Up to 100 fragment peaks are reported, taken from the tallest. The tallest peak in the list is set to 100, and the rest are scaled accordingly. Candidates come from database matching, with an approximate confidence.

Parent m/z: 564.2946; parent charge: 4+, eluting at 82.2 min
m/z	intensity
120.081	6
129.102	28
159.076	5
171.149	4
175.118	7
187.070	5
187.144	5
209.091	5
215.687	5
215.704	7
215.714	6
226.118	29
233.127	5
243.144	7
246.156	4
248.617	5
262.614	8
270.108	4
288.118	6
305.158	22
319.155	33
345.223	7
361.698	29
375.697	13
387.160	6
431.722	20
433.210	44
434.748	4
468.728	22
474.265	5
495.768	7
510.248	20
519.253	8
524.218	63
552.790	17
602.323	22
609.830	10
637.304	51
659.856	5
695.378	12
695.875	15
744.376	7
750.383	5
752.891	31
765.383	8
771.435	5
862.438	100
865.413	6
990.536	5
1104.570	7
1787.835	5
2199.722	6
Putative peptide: DDRHLIN[Deamidated]ATLNKPYQEVAR 99%
PTMs: deamidation on N7; Molecular formula: C97H156N30O32; Theoretical neutral mass: 2253.1502 Da; Precursor error: -0.4 ppm; Share of listed intensity explained: 76%; Backbone bonds with an ion: 16 of 18; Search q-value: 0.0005; From protein: Thrombospondin-like protein (M1TA62); Location: 141-159; Organism: Stylophora pistillata
Peak identities:
- y7, 862.44
- b4, 524.22
- b5, 637.30
- b7^2+, 433.21
- b5^2+, 319.16
- y13^2+, 752.89
- b8^2+, 468.73
- y5, 602.32
- y7^2+, 431.72
- b9-H2O^2+, 510.25
- y9^2+, 552.79
- y12^2+ 13C, 695.88
- b6^2+, 375.70
- y12^2+, 695.38
- b9^2+, 519.25
- b4^2+, 262.61
- y6, 765.38
- internal NK, 243.14
- y9, 1104.57
- y8^2+, 495.77
- y1, 175.12
- y3, 345.22
- y13-NH3^2+, 744.38
- b3, 387.16
- internal N[Deamidated]AT, 288.12
- b7, 865.41
- y11^2+, 659.86
- b6, 750.38
- internal N[Deamidated]A, 187.07
- y8, 990.54
- y4, 474.27
- internal N[Deamidated]A-CO, 159.08
- y2, 246.16
- internal N[Deamidated]AT-H2O, 270.11

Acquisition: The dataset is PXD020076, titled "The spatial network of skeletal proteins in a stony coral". organism=Stylophora pistillata. Sample details: material: skeleton (cleaned skeletal powder); treatment: BS3 cross-linking; extract: EDTA-soluble skeletal organic matrix. Protease for the digest: trypsin. Instrument of acquisition: Q Exactive HF.